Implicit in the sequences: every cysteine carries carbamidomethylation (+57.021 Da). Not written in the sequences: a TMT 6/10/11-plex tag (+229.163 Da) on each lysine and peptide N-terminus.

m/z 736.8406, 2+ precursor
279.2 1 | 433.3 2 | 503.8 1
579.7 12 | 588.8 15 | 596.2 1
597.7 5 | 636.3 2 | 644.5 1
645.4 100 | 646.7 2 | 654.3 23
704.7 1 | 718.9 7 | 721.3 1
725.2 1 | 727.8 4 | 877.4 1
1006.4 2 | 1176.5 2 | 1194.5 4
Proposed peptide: M[Oxidation]EGNAEESTLF
Match confidence: probable
PTMs: oxidation on M1; Molecular formula: C59[13C]4H98N13[15N]O24S; Backbone bonds with an ion: 3 of 10; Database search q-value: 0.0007; From protein: Clathrin heavy chain 1 (Cltc, P11442); Position in protein: 206-216; Protein's organism: Rattus norvegicus; Measured neutral mass: 1471.667 Da; Termini: one end was not made by the enzyme
Peak identities:
| m/z | ion |
|---|---|
| 727.8 | parent-18^2 |
| 1194.5 | b9 |
| 1006.4 | b7 |
| 1176.5 | b9-18 |
| 279.2 | y2 |
| 877.4 | b6 |

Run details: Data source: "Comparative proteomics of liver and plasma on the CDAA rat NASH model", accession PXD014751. The sample analysed here came from Rattus norvegicus. Protein digestion was performed with trypsin. How were the spectra acquired? On Orbitrap Fusion Lumos, using CID. MS2 resolution: low (0.5 m/z tolerance).